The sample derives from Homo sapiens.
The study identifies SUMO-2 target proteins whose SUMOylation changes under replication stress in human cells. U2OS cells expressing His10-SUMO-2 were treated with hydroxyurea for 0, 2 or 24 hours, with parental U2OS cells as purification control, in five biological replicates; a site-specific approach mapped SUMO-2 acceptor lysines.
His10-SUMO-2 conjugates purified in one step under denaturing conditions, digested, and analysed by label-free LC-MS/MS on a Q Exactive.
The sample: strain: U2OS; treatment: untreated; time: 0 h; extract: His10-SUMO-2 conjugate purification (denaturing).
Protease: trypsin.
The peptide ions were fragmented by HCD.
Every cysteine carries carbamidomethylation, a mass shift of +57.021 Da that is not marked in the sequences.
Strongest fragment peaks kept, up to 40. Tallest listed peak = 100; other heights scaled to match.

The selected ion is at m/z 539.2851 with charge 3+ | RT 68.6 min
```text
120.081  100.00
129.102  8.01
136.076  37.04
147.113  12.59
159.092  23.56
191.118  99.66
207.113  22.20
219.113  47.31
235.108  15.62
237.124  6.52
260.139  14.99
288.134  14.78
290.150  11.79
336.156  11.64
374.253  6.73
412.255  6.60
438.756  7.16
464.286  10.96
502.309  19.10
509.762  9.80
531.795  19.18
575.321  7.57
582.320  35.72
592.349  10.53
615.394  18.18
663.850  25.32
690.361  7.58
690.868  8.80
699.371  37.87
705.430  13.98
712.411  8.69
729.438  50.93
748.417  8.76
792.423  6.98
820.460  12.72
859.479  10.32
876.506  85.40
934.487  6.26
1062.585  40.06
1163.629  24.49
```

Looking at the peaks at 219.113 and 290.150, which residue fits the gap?
The gap amounts to 71.037; the matching residue is alanine (A) at residue mass 71.037.

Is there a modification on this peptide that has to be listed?
No modification to report.

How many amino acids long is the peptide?
It contains 13 residues.

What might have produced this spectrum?
AFAYTWFNLQARK
Reliability: very strong

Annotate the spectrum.
Imm-F at 120.081, a(2) at 191.118, y(7) at 876.506, y(6) at 729.438, b(2) at 219.113, y(8) at 1062.585, y(11)++ at 699.371, Imm-Y at 136.076, y(9)++ at 582.320, y(10)++ at 663.850, y(9) at 1163.629, Imm-W at 159.092, int. AY-CO at 207.113, y(8)++ at 531.795, y(4) at 502.309, y(5) at 615.394, int. AY at 235.108, int. TW-CO at 260.139, int. TW at 288.134, y(1) at 147.113, b(3) at 290.150, int. AYT at 336.156, y(7)-NH3 at 859.479, y(11)-H2O++ M+1 at 690.868, y(6)-NH3 at 712.411, y(1)-H2O at 129.102, y(11)-H2O++ at 690.361, y(7)++ at 438.756, y(3) at 374.253